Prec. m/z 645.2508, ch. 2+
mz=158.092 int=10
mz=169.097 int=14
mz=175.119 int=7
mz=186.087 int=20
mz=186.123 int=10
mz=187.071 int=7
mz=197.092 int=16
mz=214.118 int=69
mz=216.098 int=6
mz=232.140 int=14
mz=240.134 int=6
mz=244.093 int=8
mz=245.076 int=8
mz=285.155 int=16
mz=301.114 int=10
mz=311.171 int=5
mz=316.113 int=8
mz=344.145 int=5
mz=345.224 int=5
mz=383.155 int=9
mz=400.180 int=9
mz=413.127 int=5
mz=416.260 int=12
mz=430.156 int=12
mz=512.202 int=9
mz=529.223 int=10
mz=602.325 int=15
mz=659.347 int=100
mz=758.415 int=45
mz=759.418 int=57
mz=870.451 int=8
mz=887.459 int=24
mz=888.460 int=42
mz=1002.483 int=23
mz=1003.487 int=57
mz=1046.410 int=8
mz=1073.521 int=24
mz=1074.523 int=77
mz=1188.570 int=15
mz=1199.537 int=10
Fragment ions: -
Peptide call: unknown

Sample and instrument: The study's record names Homo sapiens and Mus musculus. Experimental condition: strain: C57BL/6; material: cerebellum; genotype: Sacs knockout; extract: whole tissue lysate (8 M urea); method: Orbitrap Exploris 480. The digestion used trypsin. Which fragmentation method? HCD.